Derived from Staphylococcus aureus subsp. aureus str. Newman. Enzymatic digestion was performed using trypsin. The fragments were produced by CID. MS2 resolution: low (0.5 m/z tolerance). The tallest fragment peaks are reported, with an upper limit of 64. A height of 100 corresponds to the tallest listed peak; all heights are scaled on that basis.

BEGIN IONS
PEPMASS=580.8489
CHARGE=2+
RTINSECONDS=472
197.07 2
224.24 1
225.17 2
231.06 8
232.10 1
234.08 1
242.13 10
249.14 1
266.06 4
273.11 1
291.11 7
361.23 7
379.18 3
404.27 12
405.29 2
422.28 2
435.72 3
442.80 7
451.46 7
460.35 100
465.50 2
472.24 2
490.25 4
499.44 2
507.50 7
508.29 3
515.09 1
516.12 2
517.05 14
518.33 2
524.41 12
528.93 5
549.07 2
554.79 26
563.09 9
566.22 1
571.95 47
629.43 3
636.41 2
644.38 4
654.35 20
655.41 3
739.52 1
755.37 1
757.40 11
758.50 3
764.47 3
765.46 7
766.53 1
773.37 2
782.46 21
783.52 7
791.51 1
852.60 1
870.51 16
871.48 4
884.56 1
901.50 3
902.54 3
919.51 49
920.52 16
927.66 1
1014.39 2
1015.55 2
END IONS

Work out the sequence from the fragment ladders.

The precursor ion at m/z 580.8489 carries charge 2+, so its neutral mass is 1159.683 Da.

For the y series, read from the C-terminus and start from water plus a proton (19.018):
y2 234.08: +215.06 = a gap that could be K/Q + S, or N + T
y3 291.11: +57.03 = G
y4 404.27: +113.16 = L/I
y6 654.35: +250.08 = a gap that could be H + L/I, or S + Y
y7 782.46: +128.11 = K/Q
y8 919.51: +137.05 = H
End of the y ladder to MH+: 241.18 = a gap that could be K/Q + L/I

b ladder from the N-terminus, baseline proton = 1.007:
b2 242.13: +241.12 = a gap that could be K/Q + L/I
b3 379.18: +137.05 = H
b5 644.38: +265.20 = a gap that could be H + K/Q
b6 757.40: +113.02 = L/I
b7 870.51: +113.11 = L/I
The last b ion falls 272.17 short of MH+ minus water, which corresponds to an unassigned stretch

Between the cleavages of b 644.38 and y 654.35, by the precursor mass: 137.03 = H

Combined: [gap 241.12]H(K/Q)HLLG[gap 215.06]. These steps give only the mass of each gap. Any L could be I.

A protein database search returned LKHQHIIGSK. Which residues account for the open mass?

241.12 Da is LK, whose residues add up to 241.179.
215.06 Da is SK, whose residues add up to 215.127.
Whole peptide: calculated 1159.683 Da, measured 1159.683.

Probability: 99%
Peak assignments:
234.08 → y2
242.13 → b2
291.11 → y3
361.23 → b3-18
379.18 → b3
404.27 → y4
405.29 → y4 M+1
460.35 → y8^2
490.25 → b4-17
524.41 → y9^2
571.95 → parent-18^2
644.38 → b5
654.35 → y6
655.41 → y6 M+1
757.40 → b6
758.50 → b6 M+1
764.47 → y7-18
765.46 → y7-17
766.53 → y7-17 M+1
782.46 → y7
783.52 → y7 M+1
870.51 → b7
871.48 → b7 M+1
901.50 → y8-18
919.51 → y8
920.52 → y8 M+1